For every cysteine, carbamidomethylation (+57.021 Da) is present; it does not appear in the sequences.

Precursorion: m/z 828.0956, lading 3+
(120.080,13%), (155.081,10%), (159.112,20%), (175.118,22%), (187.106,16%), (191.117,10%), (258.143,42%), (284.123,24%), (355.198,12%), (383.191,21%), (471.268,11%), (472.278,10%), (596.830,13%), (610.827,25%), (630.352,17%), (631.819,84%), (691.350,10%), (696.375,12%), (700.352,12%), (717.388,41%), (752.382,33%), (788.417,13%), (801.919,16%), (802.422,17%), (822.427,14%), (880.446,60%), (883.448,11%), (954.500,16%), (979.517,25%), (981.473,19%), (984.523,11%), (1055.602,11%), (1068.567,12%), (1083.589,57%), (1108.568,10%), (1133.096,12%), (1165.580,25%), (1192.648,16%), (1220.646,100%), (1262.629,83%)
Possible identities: {"FAQEVGRPVVHPGEVYSGGEVLR": 0.99}
Elemental formula: C111H172N32O33; Calculated monoisotopic mass: 2481.2765 Da; Error: -4.6 ppm; Backbone bonds with an ion: 12 of 22; Species: Caenorhabditis elegans; Neutral mass: 2481.265 Da; Order not shown by the fragments: F1-Q3, E4-V5, G6-V9, G18-L22
Fragment annotation: b11 = 1220.646 | y12(2+) = 631.819 | y12 = 1262.629 | y8 = 880.446 | b10 = 1083.589 | y7 = 717.388 | b14(2+) = 752.382 | y9 = 979.517 | b11(2+) = 610.827 | y11 = 1165.580 | internal PGE = 284.123 | y1 = 175.118 | internal PGEV = 383.191 | b15(2+)+i = 802.422 | y6 = 630.352 | y18(2+) = 954.500 | a11 = 1192.648 | b15(2+) = 801.919 | p-NH3(3+) = 822.427 | imm(F) = 120.080 | y13(2+) = 700.352 | y20(2+) = 1068.567 | b16(2+) = 883.448 | a10 = 1055.602 | b9 = 984.523 | a2 = 191.117 | internal PG = 155.081 | y10 = 1108.568 | y13-H2O(2+) = 691.350

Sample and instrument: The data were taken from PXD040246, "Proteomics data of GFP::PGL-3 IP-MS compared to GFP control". Sample from Caenorhabditis elegans. Sample details: material: embryos; treatment: heat stress (26 °C); extract: GFP-Trap immunoprecipitation. The peptides come from proteins digested with trypsin. Mass spectrometer Orbitrap Exploris 480, fragmentation HCD.